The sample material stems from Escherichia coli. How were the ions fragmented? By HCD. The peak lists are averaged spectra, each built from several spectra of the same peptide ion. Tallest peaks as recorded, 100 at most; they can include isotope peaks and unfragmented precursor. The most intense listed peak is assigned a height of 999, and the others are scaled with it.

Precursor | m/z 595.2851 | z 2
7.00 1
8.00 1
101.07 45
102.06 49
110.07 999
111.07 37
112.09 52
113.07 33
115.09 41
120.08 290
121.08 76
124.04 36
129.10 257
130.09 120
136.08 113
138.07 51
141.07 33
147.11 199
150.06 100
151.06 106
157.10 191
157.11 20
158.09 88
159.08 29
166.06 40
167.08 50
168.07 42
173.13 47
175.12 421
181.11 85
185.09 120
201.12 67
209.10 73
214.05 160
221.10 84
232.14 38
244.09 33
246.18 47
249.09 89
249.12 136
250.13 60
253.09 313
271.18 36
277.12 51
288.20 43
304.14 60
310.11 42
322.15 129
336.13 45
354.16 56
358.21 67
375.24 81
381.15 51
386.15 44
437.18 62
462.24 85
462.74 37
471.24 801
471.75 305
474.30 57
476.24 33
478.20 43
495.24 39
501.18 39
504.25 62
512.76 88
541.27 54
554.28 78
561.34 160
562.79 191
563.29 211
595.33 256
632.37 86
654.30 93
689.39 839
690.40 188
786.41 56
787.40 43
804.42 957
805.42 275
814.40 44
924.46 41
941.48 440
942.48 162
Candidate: TM(ox)HDGASVSLR (confidence 99%)
PTMs: oxidation on M2 | Explained intensity: 67% | Bonds covered: 9 of 10 | Protein match: Uncharacterized protein YdeI (ydeI, P31130) | Residues: 57-67 | Species: Escherichia coli
Peaks accounted for: 175.12 -> y_1, 288.20 -> y_2, 375.24 -> y_3, 474.30 -> y_4, 561.34 -> y_5, 632.37 -> y_6, 689.39 -> y_7, 804.42 -> y_8, 941.48 -> y_9, 471.24 -> y_9++, 249.09 -> b_2, 386.15 -> b_3, 501.18 -> b_4, 157.11 -> y_1-H2O, 158.09 -> y_1-NH3, 271.18 -> y_2-NH3, 358.21 -> y_3-NH3, 786.41 -> y_8-H2O, 787.40 -> y_8-NH3, 924.46 -> y_9-NH3, 462.24 -> y_9-H2O++, 185.09 -> b_2-CH4SO, 322.15 -> b_3-CH4SO, 437.18 -> b_4-CH4SO, 563.29 -> prec-CH4SO++, 141.07 -> internal AS-H2O, 159.08 -> internal AS, 173.13 -> internal SL-CO, 201.12 -> internal SL, 244.09 -> internal DGA, 253.09 -> internal HD, 310.11 -> internal HDG, 381.15 -> internal HDGA, 110.07 -> imm. H, 112.09 -> imm. R-NH3, 111.07 -> imm. H isotope, 462.74 -> y_9-H2O++ isotope, 471.75 -> y_9++ isotope, 690.40 -> y_7 isotope, 805.42 -> y_8 isotope, 942.48 -> y_9 isotope